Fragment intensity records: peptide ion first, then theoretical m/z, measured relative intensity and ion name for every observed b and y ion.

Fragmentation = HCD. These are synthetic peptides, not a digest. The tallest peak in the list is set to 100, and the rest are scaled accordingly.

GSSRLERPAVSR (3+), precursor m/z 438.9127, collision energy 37
[145.061 18] b2
[175.119 55] y1
[262.151 17] y2
[265.158 21] y5 2+
[343.209 27] y6 2+
[361.219 31] y3
[388.194 14] b4
[393.714 33] b7 2+
[407.730 22] y7 2+
[432.257 47] y4
[464.272 61] y8 2+
[477.759 17] b9 2+
[501.278 8] b5
[527.294 10] b10 2+
[529.309 100] y5
[630.321 19] b6

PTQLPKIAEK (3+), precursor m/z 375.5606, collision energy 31
[147.113 65] y1
[199.108 19] b2
[276.155 19] y2
[327.166 54] b3
[343.216 30] y6 2+
[347.193 53] y3
[399.758 10] y7 2+
[425.263 14] b8 2+
[440.250 37] b4
[460.277 53] y4
[463.787 6] y8 2+
[514.311 47] y9 2+
[537.303 11] b5
[588.372 18] y5
[665.398 5] b6
[685.424 100] y6
[798.508 41] y7

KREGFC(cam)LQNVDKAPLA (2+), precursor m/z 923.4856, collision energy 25
[203.139 2] y2
[285.203 2] b2
[300.192 37] y3
[371.229 12] y4
[414.246 1] b3
[499.324 14] y5
[614.351 4] y6
[616.814 2] b10 2+
[618.336 1] b5
[674.327 8] b11 2+
[738.375 17] b12 2+
[773.893 100] b13 2+
[822.420 9] b14 2+
[827.462 1] y8
[859.438 4] y15 2+
[878.962 37] b15 2+
[891.451 5] b7
[1019.509 3] b8
[1232.620 3] b10
[1347.647 8] b11
[1475.742 4] b12
[1546.779 6] b13

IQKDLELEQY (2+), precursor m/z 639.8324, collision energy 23
[182.081 37] y1
[242.150 55] b2
[310.140 70] y2
[370.245 5] b3
[420.745 4] b7 2+
[439.182 21] y3
[485.266 41] b8 2+
[485.272 41] b4
[549.295 100] b9 2+
[552.266 21] y4
[583.290 12] y9 2+
[598.356 24] b5
[681.309 13] y5
[727.398 47] b6
[794.393 3] y6
[840.483 52] b7
[909.420 4] y7
[969.525 90] b8
[1037.515 73] y8
[1097.584 29] b9
[1165.573 14] y9

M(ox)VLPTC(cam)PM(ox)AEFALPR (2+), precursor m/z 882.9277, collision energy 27
[247.111 77] b2
[272.172 19] y2
[360.195 89] b3
[385.256 7] y3
[457.248 3] b4
[603.361 7] y5
[604.284 12] y10 2+
[703.334 83] y12 2+
[759.876 32] y13 2+
[1047.529 37] y9
[1207.560 10] y10
[1308.608 8] y11
[1405.660 100] y12
[1518.744 7] y13

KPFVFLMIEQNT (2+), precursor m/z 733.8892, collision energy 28
[120.066 34] y1
[234.108 31] y2
[472.292 21] b4
[619.360 21] b5
[674.360 29] b11 2+
[732.444 44] b6
[863.485 39] b7
[976.569 100] b8
[1105.611 52] b9
[1233.670 50] b10

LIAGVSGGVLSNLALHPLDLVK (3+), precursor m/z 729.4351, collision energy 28
[147.113 6] y1
[227.175 71] b2
[246.181 4] y2
[298.213 16] b3
[355.234 18] b4
[359.265 9] y3
[411.248 2] y7 2+
[454.302 16] b5
[467.790 1] y8 2+
[474.292 3] y4
[503.308 1] y9 2+
[541.334 5] b6
[559.850 1] y10 2+
[587.376 1] y5
[616.872 2] y11 2+
[655.377 1] b8
[660.388 10] y12 2+
[684.429 26] y6
[716.930 18] y13 2+
[751.938 1] b16 2+
[754.446 2] b9
[766.464 5] y14 2+
[794.975 14] y15 2+
[821.488 16] y7
[823.485 39] y16 2+
[867.001 100] y17 2+
[914.520 1] b19 2+
[916.536 11] y18 2+
[934.572 8] y8
[945.046 32] y19 2+
[980.565 92] y20 2+
[1005.609 10] y9
[1037.107 2] y21 2+
[1068.605 1] b12
[1118.693 3] y10
[1232.736 4] y11
[1319.768 8] y12
[1432.852 5] y13

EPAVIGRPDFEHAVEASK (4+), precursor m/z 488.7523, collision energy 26
[147.113 3] y1
[234.145 1] y2
[305.182 2] y3
[371.198 7] y7 2+
[434.225 2] y4
[435.719 1] y8 2+
[481.572 60] y13 3+
[509.254 4] y9 2+
[519.267 100] y14 3+
[533.293 5] y5
[552.290 17] y15 3+
[575.969 30] y16 3+
[604.330 6] y6
[608.320 1] y17 3+
[615.293 3] y11 2+
[721.855 3] y13 2+
[741.389 2] y7
[778.397 9] y14 2+

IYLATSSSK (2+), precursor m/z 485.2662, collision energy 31
[147.113 2] y1
[234.145 6] y2
[277.155 42] b2
[321.177 10] y3
[347.193 1] y7 2+
[390.239 3] b3
[408.209 13] y4
[428.724 1] y8 2+
[461.276 1] b4
[509.257 23] y5
[580.294 47] y6
[649.356 1] b6
[693.378 100] y7
[856.441 31] y8

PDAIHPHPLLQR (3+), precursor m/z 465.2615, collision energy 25
[175.119 2] y1
[213.087 28] b2
[284.124 12] b3
[313.703 28] y5 2+
[382.232 5] y6 2+
[384.693 36] b7 2+
[397.208 5] b4
[416.262 6] y3
[430.759 37] y7 2+
[433.219 1] b8 2+
[489.761 2] b9 2+
[499.288 20] y8 2+
[529.346 2] y4
[534.267 22] b5
[546.303 2] b10 2+
[555.830 8] y9 2+
[591.349 52] y10 2+
[610.333 11] b11 2+
[626.398 77] y5
[648.862 100] y11 2+
[763.457 9] y6
[768.379 10] b7
[860.510 25] y7

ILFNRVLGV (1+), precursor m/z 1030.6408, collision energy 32
[227.175 30] b2
[374.244 15] b3
[543.361 19] y5
[644.388 100] b5
[657.404 17] y6
[743.456 20] b6
[856.540 23] b7
[913.562 42] b8

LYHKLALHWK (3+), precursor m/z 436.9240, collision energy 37
[147.113 40] y1
[235.629 13] y3 2+
[271.658 9] b4 2+
[277.155 6] b2
[292.171 3] y4 2+
[328.200 6] b5 2+
[333.192 100] y2
[414.214 22] b3
[448.279 7] y7 2+
[470.251 70] y3
[516.809 31] y8 2+
[542.309 18] b4
[583.335 18] y4
[654.372 34] y5
[655.393 16] b5
[726.430 14] b6
[767.456 61] y6
[895.551 46] y7